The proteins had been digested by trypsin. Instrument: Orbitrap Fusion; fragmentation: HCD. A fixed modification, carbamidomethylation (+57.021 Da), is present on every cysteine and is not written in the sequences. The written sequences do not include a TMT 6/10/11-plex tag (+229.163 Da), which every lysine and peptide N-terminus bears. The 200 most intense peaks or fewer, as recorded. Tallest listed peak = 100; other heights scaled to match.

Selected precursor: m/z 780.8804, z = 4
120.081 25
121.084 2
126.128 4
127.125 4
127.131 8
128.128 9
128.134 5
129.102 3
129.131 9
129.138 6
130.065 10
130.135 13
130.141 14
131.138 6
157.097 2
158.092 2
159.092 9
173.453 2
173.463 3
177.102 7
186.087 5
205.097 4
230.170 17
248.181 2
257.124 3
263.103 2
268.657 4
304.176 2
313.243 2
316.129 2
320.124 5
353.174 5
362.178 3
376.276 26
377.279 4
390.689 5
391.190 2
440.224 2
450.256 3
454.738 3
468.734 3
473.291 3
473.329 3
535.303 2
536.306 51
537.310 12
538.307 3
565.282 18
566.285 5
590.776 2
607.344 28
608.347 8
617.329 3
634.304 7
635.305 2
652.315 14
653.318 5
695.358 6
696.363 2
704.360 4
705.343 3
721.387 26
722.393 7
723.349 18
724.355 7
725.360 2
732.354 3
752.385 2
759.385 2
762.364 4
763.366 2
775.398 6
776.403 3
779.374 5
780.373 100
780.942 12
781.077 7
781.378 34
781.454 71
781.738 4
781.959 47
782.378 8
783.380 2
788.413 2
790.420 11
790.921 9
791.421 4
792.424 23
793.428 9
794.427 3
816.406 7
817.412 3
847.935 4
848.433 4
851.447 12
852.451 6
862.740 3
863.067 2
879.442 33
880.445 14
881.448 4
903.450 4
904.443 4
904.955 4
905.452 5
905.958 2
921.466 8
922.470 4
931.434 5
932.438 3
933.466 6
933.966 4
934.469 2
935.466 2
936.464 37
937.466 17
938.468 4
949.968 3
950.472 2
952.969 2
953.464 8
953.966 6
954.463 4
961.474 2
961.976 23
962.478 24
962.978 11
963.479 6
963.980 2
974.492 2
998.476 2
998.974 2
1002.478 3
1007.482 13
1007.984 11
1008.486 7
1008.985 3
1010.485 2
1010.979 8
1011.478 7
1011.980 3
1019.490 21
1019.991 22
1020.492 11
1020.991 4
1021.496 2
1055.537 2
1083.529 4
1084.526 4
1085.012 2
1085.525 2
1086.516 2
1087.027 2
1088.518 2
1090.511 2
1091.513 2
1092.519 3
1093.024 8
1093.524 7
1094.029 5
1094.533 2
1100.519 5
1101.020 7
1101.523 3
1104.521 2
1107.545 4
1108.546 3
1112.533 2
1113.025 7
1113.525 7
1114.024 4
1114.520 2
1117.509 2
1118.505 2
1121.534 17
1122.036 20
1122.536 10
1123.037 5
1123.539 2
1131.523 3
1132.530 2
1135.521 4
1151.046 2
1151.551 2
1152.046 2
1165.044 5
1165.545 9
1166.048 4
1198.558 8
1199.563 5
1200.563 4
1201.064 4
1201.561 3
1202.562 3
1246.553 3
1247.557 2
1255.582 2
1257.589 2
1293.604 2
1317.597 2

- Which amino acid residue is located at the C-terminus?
  K, that is, lysine.

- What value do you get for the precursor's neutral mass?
  That works out to 3119.492 Da: (m/z − 1.00728) × 4.

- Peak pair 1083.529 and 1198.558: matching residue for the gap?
  The match is aspartate (D): gap 115.029, residue mass 115.027.

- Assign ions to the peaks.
  376.276 y1 +K, 536.306 y2 +C, 268.657 y2(2+), 607.344 y3 +A, 304.176 y3(2+), 721.387 y4 +N, 792.424 y5 +A, 921.466 y6 +E, 1107.545 y7 +W, 790.420 y9(2+) +KD, 847.935 y10(2+) +D, 933.466 y12(2+) +GN, 961.976 y13(2+) +G, 1019.490 y14(2+) +D, 1093.024 y15(2+) +F, 1121.534 y16(2+) +G, 450.256 b2 +GY, 565.282 b3 +D, 652.315 b4 +S, 723.349 b5 +A, 879.442 b7 +GV, 936.464 b8 +G, 1083.529 b9 +F, 1198.558 b10 +D, 1255.582 b11 +G, 949.968 b15(2+), 1007.482 b16(2+) +D, 1100.519 b17(2+) +W, 1165.044 b18(2+) +E, 1257.589 b20(2+) +AN, 704.360 y4-17, 775.398 y5-17, 903.450 y6-18, 904.443 y6-17, 1090.511 y7-17, 952.969 y13-18(2+), 953.464 y13-17(2+), 1010.485 y14-18(2+), 1010.979 y14-17(2+), 1112.533 y16-18(2+), 1113.025 y16-17(2+), 634.304 b4-18, 705.343 b5-18, 762.364 b6-18, 998.476 b16-18(2+), 695.358 a5, 851.447 a7, 1055.537 a9, 129.102 int GV-28, 157.097 int GV, 158.092 int AN-28, 177.102 int GF-28, 186.087 int AN, 205.097 int GF, 257.124 int ANA, 263.103 int FD, 316.129 int WE, 320.124 int GFD, 473.291 int DK, 788.413 int KDWE, 120.081 Imm-F, 159.092 Imm-W, 230.170 intact tag, 126.128 reporter, 127.125 reporter, 127.131 reporter, 128.128 reporter, 128.134 reporter, 129.131 reporter, 129.138 reporter, 130.135 reporter, 130.141 reporter, 131.138 reporter, 121.084 Imm-F isotope, 377.279 y1 isotope, 537.310 y2 isotope, 566.285 b3 isotope, 608.347 y3 isotope, 635.305 b4-18 isotope, 653.318 b4 isotope, 696.363 a5 isotope, 722.393 y4 isotope, 724.355 b5 isotope, 725.360 b5 2nd isotope, 763.366 b6-18 isotope, 776.403 y5-17 isotope, 790.921 y9(2+) isotope, 791.421 y9(2+) 2nd isotope, 793.428 y5 isotope, 794.427 y5 2nd isotope, 848.433 y10(2+) isotope, 852.451 a7 isotope, 880.445 b7 isotope, 881.448 b7 2nd isotope, 922.470 y6 isotope, 933.966 y12(2+) isotope, 934.469 y12(2+) 2nd isotope, 937.466 b8 isotope, 938.468 b8 2nd isotope, 950.472 b15(2+) isotope, 953.966 y13-17(2+) isotope, 954.463 y13-17(2+) 2nd isotope, 962.478 y13(2+) isotope, 962.978 y13(2+) 2nd isotope, 963.479 y13(2+) 3rd isotope, 998.974 b16-18(2+) isotope, 1007.984 b16(2+) isotope, 1008.486 b16(2+) 2nd isotope, 1008.985 b16(2+) 3rd isotope, 1011.478 y14-17(2+) isotope, 1011.980 y14-17(2+) 2nd isotope, 1019.991 y14(2+) isotope, 1020.492 y14(2+) 2nd isotope, 1020.991 y14(2+) 3rd isotope, 1084.526 b9 isotope, 1085.525 b9 2nd isotope, 1091.513 y7-17 isotope, 1093.524 y15(2+) isotope, 1094.029 y15(2+) 2nd isotope, 1094.533 y15(2+) 3rd isotope, 1101.020 b17(2+) isotope, 1101.523 b17(2+) 2nd isotope, 1108.546 y7 isotope, 1113.525 y16-17(2+) isotope, 1114.024 y16-17(2+) 2nd isotope, 1114.520 y16-17(2+) 3rd isotope, 1122.036 y16(2+) isotope, 1122.536 y16(2+) 2nd isotope, 1123.037 y16(2+) 3rd isotope, 1165.545 b18(2+) isotope, 1166.048 b18(2+) 2nd isotope, 1199.563 b10 isotope, 1200.563 b10 2nd isotope, 1201.561 b10 3rd isotope

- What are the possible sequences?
  - GYDSAGVGFDGGNDKDWEANACK 0.99